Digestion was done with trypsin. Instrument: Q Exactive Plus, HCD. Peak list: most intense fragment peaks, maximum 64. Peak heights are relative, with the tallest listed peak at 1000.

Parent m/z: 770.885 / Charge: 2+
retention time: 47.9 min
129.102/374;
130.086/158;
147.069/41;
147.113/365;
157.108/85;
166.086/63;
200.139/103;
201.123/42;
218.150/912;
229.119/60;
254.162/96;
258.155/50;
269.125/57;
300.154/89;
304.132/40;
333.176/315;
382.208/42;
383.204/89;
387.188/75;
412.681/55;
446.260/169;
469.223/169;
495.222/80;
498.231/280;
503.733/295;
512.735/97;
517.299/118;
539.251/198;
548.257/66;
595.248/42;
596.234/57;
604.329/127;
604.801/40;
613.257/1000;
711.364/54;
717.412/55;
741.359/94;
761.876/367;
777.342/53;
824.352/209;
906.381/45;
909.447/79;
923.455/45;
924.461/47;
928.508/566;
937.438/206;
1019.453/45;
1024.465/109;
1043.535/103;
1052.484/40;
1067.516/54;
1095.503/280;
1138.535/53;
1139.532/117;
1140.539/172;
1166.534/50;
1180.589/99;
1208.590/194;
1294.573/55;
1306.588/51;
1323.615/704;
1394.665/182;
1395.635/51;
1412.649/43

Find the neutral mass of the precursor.
1539.755 Da, i.e. (m/z − 1.00728) × 2.

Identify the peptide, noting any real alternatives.
RPEDDPNLSALDAK (0.99)

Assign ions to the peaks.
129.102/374 y1-H2O;
130.086/158 y1-NH3;
147.069/41 unassigned;
147.113/365 y1;
157.108/85 unassigned;
166.086/63 unassigned;
200.139/103 y2-H2O;
201.123/42 y2-NH3;
218.150/912 y2;
229.119/60 int(LD);
254.162/96 b2;
258.155/50 unassigned;
269.125/57 unassigned;
300.154/89 int(ALD);
304.132/40 unassigned;
333.176/315 y3;
382.208/42 unassigned;
383.204/89 b3;
387.188/75 int(SALD);
412.681/55 b7++;
446.260/169 y4;
469.223/169 b8++;
495.222/80 unassigned;
498.231/280 b4;
503.733/295 b9-H2O++;
512.735/97 b9++;
517.299/118 y5;
539.251/198 b10-H2O++;
548.257/66 b10++;
595.248/42 b5-H2O;
596.234/57 b5-NH3;
604.329/127 y6;
604.801/40 b11++;
613.257/1000 b5;
711.364/54 unassigned;
717.412/55 y7;
741.359/94 unassigned;
761.876/367 p-H2O++;
777.342/53 unassigned;
824.352/209 b7;
906.381/45 unassigned;
909.447/79 a8;
923.455/45 unassigned;
924.461/47 unassigned;
928.508/566 y9;
937.438/206 b8;
1019.453/45 unassigned;
1024.465/109 b9;
1043.535/103 y10;
1052.484/40 unassigned;
1067.516/54 a10;
1095.503/280 b10;
1138.535/53 unassigned;
1139.532/117 unassigned;
1140.539/172 unassigned;
1166.534/50 unassigned;
1180.589/99 a11;
1208.590/194 b11;
1294.573/55 unassigned;
1306.588/51 b12-NH3;
1323.615/704 b12;
1394.665/182 b13;
1395.635/51 unassigned;
1412.649/43 unassigned
Probably co-isolated: VM[+15.9949]GAFLEGGSADENK, charge 2, m/z 770.85; its peaks: b3 = 304.132, y8 = 777.342, y9 = 906.381, y11 = 1166.534